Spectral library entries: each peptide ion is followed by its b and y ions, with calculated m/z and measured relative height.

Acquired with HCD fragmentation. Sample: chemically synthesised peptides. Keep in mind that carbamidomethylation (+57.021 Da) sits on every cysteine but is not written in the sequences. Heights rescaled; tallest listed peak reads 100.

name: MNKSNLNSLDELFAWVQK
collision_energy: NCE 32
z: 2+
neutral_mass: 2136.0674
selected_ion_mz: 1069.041
ions:
  147.113: 27  # y1
  246.091: 30  # b2
  275.171: 82  # y2
  374.186: 20  # b3
  374.240: 92  # y3
  461.218: 38  # b4
  560.319: 100  # y4
  575.261: 20  # b5
  631.356: 83  # y5
  688.345: 58  # b6
  778.425: 63  # y6
  802.388: 26  # b7
  882.425: 16  # b15++
  889.420: 9  # b8
  891.509: 23  # y7
  946.499: 52  # y16++
  1002.504: 19  # b9
  1003.521: 24  # y17++
  1020.551: 37  # y8
  1117.531: 23  # b10
  1135.578: 40  # y9
  1246.573: 9  # b11
  1248.662: 25  # y10
  1335.694: 38  # y11
  1359.657: 15  # b12
  1449.737: 45  # y12
  1562.821: 9  # y13
  1676.864: 6  # y14
  1763.896: 13  # y15

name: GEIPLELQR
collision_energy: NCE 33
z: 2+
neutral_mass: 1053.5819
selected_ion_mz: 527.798
ions:
  175.119: 5  # y1
  187.071: 23  # b2
  300.155: 4  # b3
  303.178: 2  # y2
  378.224: 71  # y6++
  397.208: 2  # b4
  416.262: 7  # y3
  434.766: 5  # y7++
  545.304: 21  # y4
  658.388: 16  # y5
  755.441: 100  # y6
  868.525: 4  # y7

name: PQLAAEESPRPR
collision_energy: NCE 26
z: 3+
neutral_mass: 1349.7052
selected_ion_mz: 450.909
ions:
  226.119: 25  # b2
  272.172: 1  # y2
  306.682: 7  # y5++
  339.203: 5  # b3
  371.204: 6  # y6++
  410.240: 2  # b4
  435.725: 2  # y7++
  471.244: 10  # y8++
  506.762: 37  # y9++
  563.304: 100  # y10++
  610.320: 2  # b6
  612.358: 1  # y5
  627.333: 43  # y11++

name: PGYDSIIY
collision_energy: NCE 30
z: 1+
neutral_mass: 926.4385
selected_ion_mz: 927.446
ions:
  155.081: 11  # b2
  295.165: 3  # y2
  318.145: 26  # b3
  433.172: 100  # b4
  520.204: 44  # b5
  633.288: 33  # b6
  746.372: 16  # b7

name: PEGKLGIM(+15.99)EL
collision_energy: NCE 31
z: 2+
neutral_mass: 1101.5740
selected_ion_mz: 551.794
ions:
  132.102: 20  # y1
  227.103: 85  # b2
  261.145: 9  # y2
  284.124: 9  # b3
  348.208: 2  # b7++
  408.180: 34  # y3
  412.219: 25  # b4
  421.726: 19  # b8++
  486.247: 80  # b9++
  521.264: 5  # y4
  525.303: 19  # b5
  578.285: 6  # y5
  582.325: 8  # b6
  691.370: 12  # y6
  695.409: 25  # b7
  819.464: 6  # y7
  842.444: 21  # b8
  876.486: 100  # y8
  971.487: 7  # b9
  1005.529: 67  # y9

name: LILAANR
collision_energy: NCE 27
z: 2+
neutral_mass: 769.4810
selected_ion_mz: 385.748
ions:
  175.119: 3  # y1
  227.175: 21  # b2
  272.664: 2  # y5++
  340.259: 2  # b3
  360.199: 9  # y3
  431.236: 28  # y4
  544.320: 100  # y5
  657.404: 6  # y6

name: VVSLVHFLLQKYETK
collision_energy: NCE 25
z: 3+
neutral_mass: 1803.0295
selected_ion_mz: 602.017
ions:
  147.113: 1  # y1
  199.144: 24  # b2
  248.160: 6  # y2
  286.176: 3  # b3
  399.260: 1  # b4
  540.266: 2  # y4
  585.332: 2  # y9++
  653.861: 9  # y10++
  668.361: 1  # y5
  703.396: 8  # y11++
  759.938: 5  # y12++
  778.945: 4  # b13++
  796.420: 1  # y6
  803.454: 100  # y13++
  852.988: 12  # y14++
  1169.656: 1  # y9

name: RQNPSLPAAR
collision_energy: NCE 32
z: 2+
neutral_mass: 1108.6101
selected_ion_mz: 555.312
ions:
  175.119: 100  # y1
  246.156: 4  # y2
  285.167: 10  # b2
  292.151: 3  # b5++
  348.693: 6  # b6++
  356.211: 4  # y7++
  397.219: 57  # b7++
  399.210: 25  # b3
  414.246: 20  # y4
  468.257: 5  # b9++
  527.330: 5  # y5
  583.295: 19  # b5
  614.362: 4  # y6
  696.379: 96  # b6
  711.415: 62  # y7
  825.458: 35  # y8
  864.469: 29  # b8
  935.506: 67  # b9
  953.516: 63  # y9

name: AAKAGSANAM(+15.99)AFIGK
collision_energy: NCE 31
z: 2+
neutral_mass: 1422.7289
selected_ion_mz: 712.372
ions:
  143.081: 12  # b2
  147.113: 26  # y1
  204.134: 90  # y2
  271.176: 24  # b3
  317.218: 42  # y3
  342.214: 100  # b4
  371.696: 2  # b9++
  399.235: 21  # b5
  445.213: 15  # b10++
  464.287: 23  # y4
  480.732: 11  # b11++
  486.267: 14  # b6
  535.324: 21  # y5
  554.266: 6  # b12++
  557.304: 12  # b7
  641.335: 91  # y13++
  671.347: 16  # b8
  676.853: 17  # y14++
  682.359: 12  # y6
  742.384: 9  # b9
  753.396: 14  # y7
  867.439: 15  # y8
  889.420: 6  # b10
  938.476: 19  # y9
  960.457: 17  # b11
  1025.508: 19  # y10
  1082.530: 86  # y11
  1107.525: 21  # b12
  1153.567: 84  # y12
  1220.609: 14  # b13
  1277.631: 6  # b14